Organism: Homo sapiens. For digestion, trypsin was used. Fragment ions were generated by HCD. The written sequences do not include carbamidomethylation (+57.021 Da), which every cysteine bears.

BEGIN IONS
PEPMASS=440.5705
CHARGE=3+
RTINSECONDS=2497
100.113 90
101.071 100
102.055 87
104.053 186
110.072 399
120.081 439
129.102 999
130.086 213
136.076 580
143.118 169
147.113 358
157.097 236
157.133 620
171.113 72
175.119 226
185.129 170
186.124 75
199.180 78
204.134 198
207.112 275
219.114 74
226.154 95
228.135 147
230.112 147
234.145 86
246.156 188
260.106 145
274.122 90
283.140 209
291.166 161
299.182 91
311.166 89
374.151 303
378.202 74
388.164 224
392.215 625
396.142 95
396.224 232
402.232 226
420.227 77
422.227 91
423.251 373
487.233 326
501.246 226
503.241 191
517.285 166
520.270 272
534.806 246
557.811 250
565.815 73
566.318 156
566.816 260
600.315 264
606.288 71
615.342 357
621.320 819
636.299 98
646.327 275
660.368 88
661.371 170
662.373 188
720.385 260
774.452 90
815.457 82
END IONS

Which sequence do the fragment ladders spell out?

The precursor ion (m/z 440.5705, charge 3+) has a neutral mass of 1318.690 Da.

The y ladder begins at 19.018 (water plus a proton) and is read from the C-terminus:
y1 147.113: +128.095 = K
y2 204.134: +57.021 = G
y3 291.166: +87.032 = S
y4 392.215: +101.049 = T
y5 520.270: +128.055 = Q
y6 621.320: +101.050 = T
y7 720.385: +99.065 = V
Subtracting the last y ion from MH+: 599.31 = an unread stretch

b series | from N-terminus | start H+ (1.007):
b ion 374.151: +373.144 = an unread stretch
b ion 487.233: +113.082 = L/I
b ion 600.315: +113.082 = L/I

These singly charged ions give only part of the sequence: {373.144}LLVTQTSGK. Any L could be I.

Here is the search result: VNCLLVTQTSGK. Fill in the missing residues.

373.144 = VNC[+57.0215] (calculated 373.142)
Total: 1318.691 Da calculated, 1318.690 Da from the precursor.

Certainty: firm
Fragment matches: y1 at 147.113, y2 at 204.134, y3 at 291.166, y4 at 392.215, y5 at 520.270, y6 at 621.320, y6^2+ at 311.166, y7 at 720.385, b3 at 374.151, b4 at 487.233, b5 at 600.315, y1-H2O at 129.102, y1-NH3 at 130.086, y5-NH3 at 503.241, y8-H2O at 815.457, a2 at 186.124, internal NCL at 388.164, internal NCLL at 501.246, imm Q at 101.071